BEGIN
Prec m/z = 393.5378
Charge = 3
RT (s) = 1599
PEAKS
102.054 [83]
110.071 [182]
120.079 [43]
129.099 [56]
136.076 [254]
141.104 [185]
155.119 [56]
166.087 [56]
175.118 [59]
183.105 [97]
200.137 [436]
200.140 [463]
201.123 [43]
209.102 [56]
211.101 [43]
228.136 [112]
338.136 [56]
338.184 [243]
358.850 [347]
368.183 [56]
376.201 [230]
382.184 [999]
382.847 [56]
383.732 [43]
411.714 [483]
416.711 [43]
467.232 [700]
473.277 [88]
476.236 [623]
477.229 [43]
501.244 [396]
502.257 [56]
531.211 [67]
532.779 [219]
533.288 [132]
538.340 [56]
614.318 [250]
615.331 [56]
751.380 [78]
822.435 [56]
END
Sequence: NLEAHIYYR, 0.99
Elemental formula: C54H79N15O15
Monoisotopic mass: 1177.5880 Da
Mass error: +3.0 ppm
Bond coverage: 8 of 8
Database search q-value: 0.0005
Observed mass: 1177.592 Da
Order not shown by the fragments: none
Peak labels: immonium E (102.054), immonium H (110.071), immonium Y (136.076), y1 (175.118), a2 (200.140), int AH (209.102), b2-NH3 (211.101), b2 (228.136), y2 (338.184), y5++ (376.201), y6++ (411.714), y7-H2O++ (467.232), y7++ (476.236), y3 (501.244), y8++ (532.779), y8++ 13C (533.288), y4 (614.318), y4 13C (615.331), y5 (751.380), y6 (822.435)

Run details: Organism: Vitis vinifera. Apoplastic fluid from vacuum-infiltrated leaves; proteins precipitated with ammonium acetate in methanol, separated by 1D gel into two fractions, in-gel trypsin digestion; nanoLC425 Eksigent coupled to a TripleTOF 6600, search against NCBI Vitis vinifera. Conditions of this sample: material: leaf apoplastic fluid; extract: apoplastic proteins, methanol/ammonium acetate precipitated, in-gel trypsin digest. The protein sample was treated with trypsin for digestion. MS instrument: TripleTOF 6600.